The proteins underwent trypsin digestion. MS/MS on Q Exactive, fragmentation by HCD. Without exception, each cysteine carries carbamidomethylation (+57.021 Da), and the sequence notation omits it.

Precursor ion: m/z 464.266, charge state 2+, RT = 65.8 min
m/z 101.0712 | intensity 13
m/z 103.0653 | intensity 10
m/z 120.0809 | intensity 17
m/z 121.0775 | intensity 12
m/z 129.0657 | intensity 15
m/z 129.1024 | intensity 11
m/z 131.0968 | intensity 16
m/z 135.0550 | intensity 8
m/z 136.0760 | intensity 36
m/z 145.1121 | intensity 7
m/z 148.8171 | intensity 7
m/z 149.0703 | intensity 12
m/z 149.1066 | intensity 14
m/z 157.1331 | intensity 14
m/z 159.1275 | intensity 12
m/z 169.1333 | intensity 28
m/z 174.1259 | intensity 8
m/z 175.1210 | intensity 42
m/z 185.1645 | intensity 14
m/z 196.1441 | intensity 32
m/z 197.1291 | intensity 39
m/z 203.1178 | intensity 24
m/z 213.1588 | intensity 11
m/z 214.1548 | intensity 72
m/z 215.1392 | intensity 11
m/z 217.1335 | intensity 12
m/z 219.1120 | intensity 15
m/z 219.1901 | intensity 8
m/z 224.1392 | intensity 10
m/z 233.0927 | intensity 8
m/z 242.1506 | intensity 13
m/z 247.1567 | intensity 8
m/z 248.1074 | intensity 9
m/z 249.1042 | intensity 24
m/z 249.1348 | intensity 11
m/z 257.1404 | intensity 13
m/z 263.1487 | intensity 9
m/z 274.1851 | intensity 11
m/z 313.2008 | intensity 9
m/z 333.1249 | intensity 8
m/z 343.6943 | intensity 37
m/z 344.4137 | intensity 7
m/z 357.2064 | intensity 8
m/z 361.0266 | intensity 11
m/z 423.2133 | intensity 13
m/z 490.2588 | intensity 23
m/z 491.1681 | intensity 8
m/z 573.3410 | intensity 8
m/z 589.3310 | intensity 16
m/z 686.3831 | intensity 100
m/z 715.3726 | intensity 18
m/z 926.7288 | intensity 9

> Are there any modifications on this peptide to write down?
No, nothing to report.

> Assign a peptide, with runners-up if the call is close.
QIPVSEVR - 99%

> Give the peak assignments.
{"a1": 101.07, "y1": 175.12, "a2": 214.15, "b2-H2O": 224.14, "b2": 242.15, "y2": 274.19, "y6^2+": 343.69, "y4": 490.26, "y5": 589.33, "y6": 686.38}